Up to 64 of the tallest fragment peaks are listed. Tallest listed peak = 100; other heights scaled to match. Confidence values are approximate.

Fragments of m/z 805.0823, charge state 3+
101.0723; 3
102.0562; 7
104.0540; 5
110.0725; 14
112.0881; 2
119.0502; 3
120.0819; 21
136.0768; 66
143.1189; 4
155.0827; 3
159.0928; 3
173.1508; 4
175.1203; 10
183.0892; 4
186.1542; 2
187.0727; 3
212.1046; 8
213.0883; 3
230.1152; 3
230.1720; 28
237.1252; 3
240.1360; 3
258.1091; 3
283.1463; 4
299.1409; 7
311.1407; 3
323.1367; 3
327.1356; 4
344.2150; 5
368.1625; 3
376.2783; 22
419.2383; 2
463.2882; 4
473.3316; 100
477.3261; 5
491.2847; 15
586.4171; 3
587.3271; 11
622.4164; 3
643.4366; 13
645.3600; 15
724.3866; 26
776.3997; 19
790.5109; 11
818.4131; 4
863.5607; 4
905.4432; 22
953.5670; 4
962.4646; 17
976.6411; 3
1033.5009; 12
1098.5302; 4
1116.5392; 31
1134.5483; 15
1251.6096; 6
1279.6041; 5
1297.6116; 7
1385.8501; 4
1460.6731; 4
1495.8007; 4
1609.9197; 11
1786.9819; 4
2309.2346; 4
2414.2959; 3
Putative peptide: [TMT6plex]-NFPGMEGATYYYFGIPK[TMT6plex]
Est. probability: 99%
Modifications: a TMT 6/10/11-plex tag on the N-terminus and a TMT 6/10/11-plex tag on K17; Elemental formula: C110[13C]8H167N21[15N]2O29S; Monoisotopic mass: 2412.2230 Da; Precursor error: +0.9 ppm; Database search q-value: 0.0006; Order not fixed by the main ion series: P3-G4
Peaks accounted for: 102.0562: immonium E, 104.0540: immonium M, 120.0819: immonium F, 136.0768: immonium Y, 155.0827: int PG, 187.0727: int EG, 212.1046: int GAT-H2O, 230.1152: int GAT, 230.1720: intact tag, 258.1091: int EGA, 283.1463: int YF-CO, 299.1409: int YY-CO, 311.1407: int YF, 327.1356: int YY, 344.2150: b1, 368.1625: int YFG, 376.2783: y1, 463.2882: a2, 473.3316: y2, 491.2847: b2, 586.4171: y3, 643.4366: y4, 645.3600: b4, 776.3997: b5, 790.5109: y5, 905.4432: b6, 953.5670: y6, 962.4646: b7, 1033.5009: b8, 1116.5392: b9-H2O, 1134.5483: b9, 1279.6041: b10-H2O, 1297.6116: b10, 1460.6731: b11

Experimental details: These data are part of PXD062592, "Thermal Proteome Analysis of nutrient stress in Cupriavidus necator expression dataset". Material from Cupriavidus necator H16 was analysed. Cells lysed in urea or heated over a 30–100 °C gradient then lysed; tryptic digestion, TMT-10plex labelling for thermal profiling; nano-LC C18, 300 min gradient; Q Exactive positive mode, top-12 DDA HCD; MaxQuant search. Sample conditions: strain: H16; material: cells. Digestion enzyme: trypsin. Source instrument: Q Exactive. The peak lists were processed by MaxQuant, which moves fragments of known charge to their 1+ m/z.